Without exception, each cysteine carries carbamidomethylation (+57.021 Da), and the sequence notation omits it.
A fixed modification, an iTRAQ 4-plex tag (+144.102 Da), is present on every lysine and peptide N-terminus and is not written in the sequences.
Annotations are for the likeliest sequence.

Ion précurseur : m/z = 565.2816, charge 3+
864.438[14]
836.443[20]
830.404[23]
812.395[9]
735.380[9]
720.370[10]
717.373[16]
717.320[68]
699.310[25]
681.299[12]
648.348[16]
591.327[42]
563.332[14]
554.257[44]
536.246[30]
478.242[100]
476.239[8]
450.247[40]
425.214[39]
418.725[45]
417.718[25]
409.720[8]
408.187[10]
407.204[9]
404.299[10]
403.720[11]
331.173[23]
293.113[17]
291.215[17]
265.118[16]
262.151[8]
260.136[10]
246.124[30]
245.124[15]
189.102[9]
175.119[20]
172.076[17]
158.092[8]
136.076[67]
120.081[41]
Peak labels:
* 120.081 = F immonium
* 136.076 = Y immonium
* 158.092 = y1-NH3
* 175.119 = y1
* 245.124 = y2-NH3
* 260.136 = b1
* 262.151 = y2
* 265.118 = internal YE-CO
* 293.113 = internal YE
* 331.173 = b2
* 407.204 = y3-H2O
* 408.187 = y3-NH3
* 425.214 = y3
* 450.247 = a3
* 478.242 = b3
* 536.246 = y4-H2O
* 554.257 = y4
* 563.332 = a4
* 591.327 = b4
* 648.348 = b5
* 699.310 = y5-H2O
* 717.320 = y5
* 717.373 = b6
* 812.395 = y6-H2O
* 830.404 = y6
* 836.443 = a7
* 864.438 = b7
Likeliest peptide: DAFLGS(-18.01)FLYEYSR - medium, 70%; alternatively other - very low, 30%

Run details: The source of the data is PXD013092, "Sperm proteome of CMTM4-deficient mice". Species: Mus musculus. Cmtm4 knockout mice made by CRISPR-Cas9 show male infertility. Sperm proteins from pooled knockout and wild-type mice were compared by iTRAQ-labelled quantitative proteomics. Recorded for this sample: material: sperm; itraq mix: Cmtm4 knockout and wild type. The proteins underwent trypsin digestion. The instrument in this experiment was Q Exactive.